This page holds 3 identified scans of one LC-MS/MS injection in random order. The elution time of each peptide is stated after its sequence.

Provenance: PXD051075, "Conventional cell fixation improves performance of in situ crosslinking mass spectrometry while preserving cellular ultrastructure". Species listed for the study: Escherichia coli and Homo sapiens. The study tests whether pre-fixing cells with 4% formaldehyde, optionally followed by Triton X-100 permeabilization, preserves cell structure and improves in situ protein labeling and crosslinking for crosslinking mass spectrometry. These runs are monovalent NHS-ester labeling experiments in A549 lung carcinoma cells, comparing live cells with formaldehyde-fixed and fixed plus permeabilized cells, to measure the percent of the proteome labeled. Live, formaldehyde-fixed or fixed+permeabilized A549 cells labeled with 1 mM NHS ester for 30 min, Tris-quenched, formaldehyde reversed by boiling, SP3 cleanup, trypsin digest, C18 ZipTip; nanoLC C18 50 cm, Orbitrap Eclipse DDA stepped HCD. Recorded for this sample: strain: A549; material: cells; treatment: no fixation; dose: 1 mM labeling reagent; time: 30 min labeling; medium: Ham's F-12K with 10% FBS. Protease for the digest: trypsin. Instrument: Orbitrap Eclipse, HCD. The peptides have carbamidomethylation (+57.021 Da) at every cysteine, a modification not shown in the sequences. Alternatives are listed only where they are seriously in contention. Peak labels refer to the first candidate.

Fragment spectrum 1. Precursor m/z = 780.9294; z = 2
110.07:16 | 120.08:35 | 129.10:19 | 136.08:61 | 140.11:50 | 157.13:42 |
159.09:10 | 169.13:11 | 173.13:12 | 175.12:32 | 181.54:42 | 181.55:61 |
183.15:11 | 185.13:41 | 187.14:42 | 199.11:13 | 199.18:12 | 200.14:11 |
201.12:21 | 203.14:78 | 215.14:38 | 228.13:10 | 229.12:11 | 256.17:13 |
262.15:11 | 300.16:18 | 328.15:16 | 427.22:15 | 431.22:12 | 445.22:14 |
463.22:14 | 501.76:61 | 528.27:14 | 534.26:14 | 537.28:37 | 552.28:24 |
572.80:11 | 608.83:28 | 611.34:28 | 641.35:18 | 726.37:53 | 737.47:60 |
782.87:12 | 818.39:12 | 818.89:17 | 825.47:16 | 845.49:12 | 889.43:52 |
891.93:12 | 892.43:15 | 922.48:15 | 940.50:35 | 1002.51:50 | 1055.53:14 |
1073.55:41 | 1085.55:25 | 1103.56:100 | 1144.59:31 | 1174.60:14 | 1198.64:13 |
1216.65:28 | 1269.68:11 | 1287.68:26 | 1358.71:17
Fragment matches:
136.08: Imm-Y
185.13: y2-H2O
187.14: a2
203.14: y2
215.14: b2
256.17: y3-H2O
300.16: int TPT
328.15: int PTE
427.22: int PTEV
463.22: int K[Propionyl]DY
528.27: int EVK[Propionyl]D
552.28: b9++
608.83: b10++
611.34: int PTEVK[Propionyl]
641.35: b6
726.37: int PTEVK[Propionyl]D
825.47: b7
922.48: b8-H2O
940.50: b8
1085.55: b9-H2O
1103.56: b9
1198.64: b10-H2O
1216.65: b10
1269.68: b11-H2O
1287.68: b11
1358.71: b12
Best candidate: LTPTEVK[Propionyl]DYLAAIA
Estimated confidence: 90%
Runners-up: none
RT: 209.8 min

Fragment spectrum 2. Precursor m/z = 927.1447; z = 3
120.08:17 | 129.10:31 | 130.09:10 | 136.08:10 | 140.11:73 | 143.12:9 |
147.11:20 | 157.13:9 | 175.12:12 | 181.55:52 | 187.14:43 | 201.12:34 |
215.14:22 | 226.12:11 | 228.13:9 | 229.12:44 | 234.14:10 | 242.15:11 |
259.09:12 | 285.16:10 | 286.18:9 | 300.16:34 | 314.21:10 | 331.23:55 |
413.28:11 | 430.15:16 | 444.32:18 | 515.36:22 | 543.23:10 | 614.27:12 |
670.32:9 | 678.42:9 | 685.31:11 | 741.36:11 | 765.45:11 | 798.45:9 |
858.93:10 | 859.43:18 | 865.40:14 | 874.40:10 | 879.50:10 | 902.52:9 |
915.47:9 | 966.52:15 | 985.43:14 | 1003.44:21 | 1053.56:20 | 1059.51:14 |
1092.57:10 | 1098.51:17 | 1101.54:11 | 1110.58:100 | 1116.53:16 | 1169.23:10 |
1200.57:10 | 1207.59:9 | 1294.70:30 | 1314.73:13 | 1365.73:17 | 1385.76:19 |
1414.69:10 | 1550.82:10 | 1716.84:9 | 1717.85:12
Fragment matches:
129.10: y1-H2O
130.09: y1-NH3
136.08: Imm-Y
147.11: y1
187.14: a2
215.14: b2
228.13: int IN
242.15: int K[Propionyl]G
286.18: b3
300.16: int LAD
314.21: y2-NH3
331.23: y2
444.32: y3
515.36: y4
670.32: b6-H2O
678.42: y5
741.36: b7-H2O
765.45: y6
874.40: b8
879.50: y7
966.52: y8
985.43: b9-H2O
1003.44: b9
1053.56: y9
1092.57: y10-H2O
1098.51: b10-H2O
1110.58: y10
1116.53: b10
1294.70: y11
1365.73: y12
1414.69: b13
1550.82: y14
Best candidate: TIAECLADELINAAK[Propionyl]GSSNSYAIK[Propionyl]K
Estimated confidence: 90%
Runners-up: none
RT: 203.3 min

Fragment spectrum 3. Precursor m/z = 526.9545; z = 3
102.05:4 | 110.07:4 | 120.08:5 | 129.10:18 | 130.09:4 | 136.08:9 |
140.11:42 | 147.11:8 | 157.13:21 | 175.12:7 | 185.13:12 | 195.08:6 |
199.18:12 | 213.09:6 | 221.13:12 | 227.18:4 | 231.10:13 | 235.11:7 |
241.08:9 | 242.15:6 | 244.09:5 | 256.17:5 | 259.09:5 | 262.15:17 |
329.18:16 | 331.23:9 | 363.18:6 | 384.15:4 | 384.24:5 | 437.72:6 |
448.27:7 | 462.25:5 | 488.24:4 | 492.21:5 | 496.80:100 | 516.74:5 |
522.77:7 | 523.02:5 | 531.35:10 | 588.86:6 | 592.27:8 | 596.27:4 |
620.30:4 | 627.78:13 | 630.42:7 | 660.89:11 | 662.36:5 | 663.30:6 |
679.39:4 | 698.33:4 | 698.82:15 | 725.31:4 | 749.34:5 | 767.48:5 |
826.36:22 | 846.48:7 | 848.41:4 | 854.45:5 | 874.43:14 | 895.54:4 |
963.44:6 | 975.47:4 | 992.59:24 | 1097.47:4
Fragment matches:
102.05: a1
110.07: Imm-H
129.10: y1-H2O
130.09: y1-NH3
147.11: y1
231.10: a2
241.08: b2-H2O
259.09: b2
329.18: int SGK[Propionyl]
331.23: y2
363.18: int PGAH
384.24: y6++
448.27: y8++
462.25: int PGAHV
496.80: y9++
531.35: y4
588.86: y10++
630.42: y5
660.89: y12++
767.48: y6
895.54: y8
992.59: y9
Best candidate: EESGK[Propionyl]PGAHVTVK[Propionyl]K
Estimated confidence: 90%
Runners-up: none
RT: 47.1 min